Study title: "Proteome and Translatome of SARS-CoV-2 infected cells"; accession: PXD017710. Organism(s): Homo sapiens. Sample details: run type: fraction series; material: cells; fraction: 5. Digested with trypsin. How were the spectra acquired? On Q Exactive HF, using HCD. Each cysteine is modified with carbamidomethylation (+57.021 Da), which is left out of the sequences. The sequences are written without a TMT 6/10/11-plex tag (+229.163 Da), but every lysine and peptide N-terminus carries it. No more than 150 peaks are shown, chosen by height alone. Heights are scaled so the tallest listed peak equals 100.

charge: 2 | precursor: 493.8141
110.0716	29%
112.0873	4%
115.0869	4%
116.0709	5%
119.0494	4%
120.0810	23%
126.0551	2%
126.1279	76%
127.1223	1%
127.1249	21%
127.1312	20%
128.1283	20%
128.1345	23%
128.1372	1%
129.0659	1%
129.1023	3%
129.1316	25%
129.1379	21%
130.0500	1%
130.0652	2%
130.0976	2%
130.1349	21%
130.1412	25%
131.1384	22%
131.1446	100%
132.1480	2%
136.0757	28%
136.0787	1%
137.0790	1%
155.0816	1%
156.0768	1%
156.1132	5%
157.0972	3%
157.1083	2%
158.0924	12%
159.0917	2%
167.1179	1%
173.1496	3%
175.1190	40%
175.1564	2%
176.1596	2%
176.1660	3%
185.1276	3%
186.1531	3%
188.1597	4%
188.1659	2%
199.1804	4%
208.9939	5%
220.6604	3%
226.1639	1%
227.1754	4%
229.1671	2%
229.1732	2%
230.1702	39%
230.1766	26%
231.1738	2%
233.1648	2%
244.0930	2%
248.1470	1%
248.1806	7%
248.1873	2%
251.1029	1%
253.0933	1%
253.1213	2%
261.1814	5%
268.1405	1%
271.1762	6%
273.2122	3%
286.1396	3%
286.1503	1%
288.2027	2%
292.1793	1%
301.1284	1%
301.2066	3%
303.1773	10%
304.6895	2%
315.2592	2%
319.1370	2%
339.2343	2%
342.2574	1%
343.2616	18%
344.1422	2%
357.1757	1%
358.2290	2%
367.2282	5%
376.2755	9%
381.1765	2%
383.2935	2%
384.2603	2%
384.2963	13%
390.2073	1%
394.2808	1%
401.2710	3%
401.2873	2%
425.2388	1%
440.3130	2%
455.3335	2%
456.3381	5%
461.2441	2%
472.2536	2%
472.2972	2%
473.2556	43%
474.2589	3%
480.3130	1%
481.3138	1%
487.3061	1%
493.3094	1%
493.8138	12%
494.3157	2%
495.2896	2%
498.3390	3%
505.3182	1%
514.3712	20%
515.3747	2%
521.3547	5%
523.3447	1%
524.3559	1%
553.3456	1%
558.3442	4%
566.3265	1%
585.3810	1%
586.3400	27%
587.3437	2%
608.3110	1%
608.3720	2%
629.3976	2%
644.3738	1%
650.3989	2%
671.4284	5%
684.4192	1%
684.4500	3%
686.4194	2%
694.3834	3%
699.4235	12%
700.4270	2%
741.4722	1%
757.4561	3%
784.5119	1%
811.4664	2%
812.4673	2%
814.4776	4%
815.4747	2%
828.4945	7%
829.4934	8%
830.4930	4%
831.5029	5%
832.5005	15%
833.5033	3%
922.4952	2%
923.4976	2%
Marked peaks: y1 (175.1190); y2 (288.2027); y3 (401.2873); y4 (514.3712); y5 (629.3976); y6 (686.4194); b1 (301.2066); b2 (358.2290); b3 (473.2556); b4 (586.3400); b5 (699.4235); y1-H2O (157.1083); y1-NH3 (158.0924); y2-NH3 (271.1762); y3-NH3 (384.2603); a1 (273.2122); a4 (558.3442); a5 (671.4284); prec^2 (493.8138); internal GDL (286.1396); Imm-R-NH3 (112.0873); cleaved tag (230.1702); reporter (126.1279); reporter (127.1223); reporter (127.1249); reporter (127.1312); reporter (128.1283); reporter (128.1345); reporter (128.1372); reporter (129.1316); reporter (129.1379); reporter (130.1349); reporter (130.1412); reporter (131.1384); reporter (131.1446); reporter iso1 (132.1480); cleaved tag iso1 (231.1738); b3 iso1 (474.2589); prec^2 iso1 (494.3157); y4 iso1 (515.3747); b4 iso1 (587.3437); b5 iso1 (700.4270)
ID: AGDLLLR, probability 0.99
Elemental formula: C41[13C]4H80N11[15N]O12; Calculated monoisotopic mass: 985.6123 Da; Precursor mass error: +1.3 ppm; Matched intensity: 61%